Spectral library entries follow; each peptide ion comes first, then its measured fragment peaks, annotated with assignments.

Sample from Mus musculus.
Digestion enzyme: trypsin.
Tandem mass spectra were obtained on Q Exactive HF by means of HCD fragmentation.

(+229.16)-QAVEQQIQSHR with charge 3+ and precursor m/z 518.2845
155.093,2 156.077,2 158.092,12 [y1-NH3]
173.150,4 175.119,44 [y1] 179.093,3
197.103,4 [internal-SH-CO] 197.129,5 212.103,2
214.276,4 223.071,3 225.098,12 [internal-SH]
230.170,20 [tag ion] 239.114,4 240.098,22 [internal-EQ-H2O]
247.197,2 248.181,26 248.187,2
250.673,5 252.145,8 255.625,3 [y4-NH3++]
258.108,5 [internal-EQ] 278.125,2 295.151,8 [y2-NH3]
308.135,3 308.160,4 312.177,7 [y2]
329.193,4 330.233,9 [a1] 335.146,3 [internal-QSH-H2O]
336.130,3 350.194,5 351.130,4
353.157,4 [internal-QSH] 358.228,53 [b1] 382.167,3
382.183,6 [y3-NH3] 399.210,23 [y3] 401.271,18 [a2]
429.266,100 [b2] 450.210,3 492.231,3
493.216,4 500.339,12 [a3] 509.258,7 [y4-H2O]
510.242,12 [y4-NH3] 527.268,35 [y4] 528.334,66 [b3]
529.317,3 616.351,5 623.325,4 [y5-NH3]
629.382,7 [a4] 640.352,24 [y5] 657.377,36 [b4]
674.403,5 751.384,6 [y6-NH3] 757.440,3 [a5]
768.410,9 [y6] 785.435,13 [b5] 802.463,3
862.416,4 879.438,3 [y7-NH3] 896.468,4 [y7]
913.495,5 [b6]
Match confidence: very high, 99%

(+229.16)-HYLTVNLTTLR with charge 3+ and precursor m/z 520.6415
120.081,7 120.633,4 136.076,100 [Y immonium]
136.502,4 138.899,5 155.118,5
158.092,8 [y1-NH3] 162.834,5 173.129,10
175.119,61 [y1] 178.360,4 183.114,6
187.144,10 197.129,8 200.139,5
201.139,4 214.119,5 [internal-VN] 228.929,11
230.170,60 [tag ion] 230.176,8 231.949,4
246.939,8 248.181,52 248.187,9
249.160,9 251.653,5 271.176,9 [y2-NH3]
279.797,5 301.425,64 339.235,10 [a1]
345.856,6 361.945,5 367.229,97 [b1]
376.276,9 382.167,7 389.251,5 [y3]
395.193,6 417.059,5 476.667,5
490.298,29 [y4] 494.308,5 502.298,8 [a2]
530.293,68 [b2] 603.383,7 [y5] 643.376,11 [b3]
717.426,30 [y6] 725.242,8 725.282,10
726.415,11 [b4-H2O] 744.423,7 [b4] 816.495,6 [y7]
917.542,8 [y8] 1227.167,6 1444.457,6
1604.330,5
Match confidence: very high, 99%

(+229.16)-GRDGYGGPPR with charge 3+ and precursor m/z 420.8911
136.076,100 [Y immonium] 140.082,4 155.082,6 [internal-GP]
157.011,5 158.093,12 [y1-NH3] 175.119,38 [y1]
179.954,3 185.103,3 185.116,7 [y3++]
193.097,5 195.113,3 [internal-PP] 197.103,4
212.103,4 [internal-GGP] 212.139,8 213.835,8
213.841,9 216.978,8 230.170,19 [tag ion]
234.988,14 243.671,9 248.181,33
248.187,4 255.145,12 [y2-NH3] 262.869,4
265.032,6 272.171,16 [y2] 279.663,6 [b3++]
280.880,4 287.191,8 [b1] 299.911,4
301.430,4 304.218,6 309.191,7
312.167,3 352.198,25 [y3-NH3] 360.970,4
369.224,14 [y3] 374.223,4 375.709,4
376.276,4 398.271,3 401.271,3
407.252,9 409.219,5 [y4-NH3] 418.216,11 [b6++]
426.246,19 [y4] 426.266,5 [b2-NH3] 432.730,23
446.728,44 [b7++] 457.260,5 466.241,4 [y5-NH3]
483.267,53 [y5] 541.293,31 [b3-NH3] 552.273,4
598.315,41 [b4-NH3] 646.330,7 [y6] 656.373,4
703.352,14 [y7] 710.333,3 733.385,3
735.320,4 737.329,3 818.377,9 [y8]
875.419,4 [b7-NH3]
Match confidence: high, 90%

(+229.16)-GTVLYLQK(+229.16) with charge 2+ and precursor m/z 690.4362
120.081,6 136.076,11 [Y immonium] 138.055,2
153.683,2 168.611,2 175.119,5
176.160,3 186.153,9 188.160,6
213.160,2 [internal-VL] 222.158,2 230.170,100 [tag ion]
230.177,9 246.165,2 248.181,38
248.187,5 259.197,4 [a1] 273.212,2
277.155,3 [internal-LY] 287.191,13 [b1] 301.424,21
302.112,2 323.909,2 329.171,2
329.182,3 331.183,2 343.174,2
344.213,4 358.229,6 360.244,12 [a2]
370.229,3 [b2-H2O] 376.275,31 [y1] 388.239,27 [b2]
422.804,2 425.240,2 430.816,8
443.281,3 459.313,23 [a3] 469.297,3 [b3-H2O]
471.312,2 486.325,3 [y2-H2O] 487.308,42 [b3]
504.335,17 [y2] 522.548,2 534.945,2
560.362,3 572.398,8 [a4] 600.392,38 [b4]
617.419,13 [y3] 661.411,2 677.293,2
725.063,5 725.098,3 735.460,6 [a5]
763.456,25 [b5] 780.484,15 [y4] 876.539,10 [b6]
893.567,11 [y5] 908.147,2 1004.599,3 [b7]
1081.163,2 1221.738,2 1222.741,7
1225.747,10
Match confidence: very high, 99%